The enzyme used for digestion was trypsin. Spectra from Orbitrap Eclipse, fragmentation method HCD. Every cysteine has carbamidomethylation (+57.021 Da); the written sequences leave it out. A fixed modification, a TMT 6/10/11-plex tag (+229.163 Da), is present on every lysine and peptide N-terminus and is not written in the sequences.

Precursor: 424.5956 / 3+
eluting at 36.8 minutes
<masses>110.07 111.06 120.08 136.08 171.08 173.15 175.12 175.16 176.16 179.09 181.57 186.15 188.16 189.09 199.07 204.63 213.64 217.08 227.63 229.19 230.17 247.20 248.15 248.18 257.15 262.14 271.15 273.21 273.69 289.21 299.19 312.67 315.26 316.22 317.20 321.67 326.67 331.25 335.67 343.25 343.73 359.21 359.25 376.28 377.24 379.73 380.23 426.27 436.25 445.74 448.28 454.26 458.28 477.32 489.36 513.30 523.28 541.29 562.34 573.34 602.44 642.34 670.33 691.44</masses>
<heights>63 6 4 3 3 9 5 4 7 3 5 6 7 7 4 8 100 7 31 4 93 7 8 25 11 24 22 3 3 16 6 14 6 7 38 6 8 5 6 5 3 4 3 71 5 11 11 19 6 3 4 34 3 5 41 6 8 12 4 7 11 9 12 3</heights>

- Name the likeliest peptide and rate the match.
    SHSELLK [confident, 99%]

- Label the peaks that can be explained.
  376.28 → y1
489.36 → y2
602.44 → y3
317.20 → b1
454.26 → b2
227.63 → b2++
541.29 → b3
271.15 → b3++
670.33 → b4
335.67 → b4++
359.25 → y1-NH3
436.25 → b2-H2O
523.28 → b3-H2O
262.14 → b3-H2O++
326.67 → b4-H2O++
289.21 → a1
426.27 → a2
513.30 → a3
642.34 → a4
189.09 → internal-SE-CO
199.07 → internal-SE-H2O
217.08 → internal-SE
110.07 → imm H
230.17 → whole tag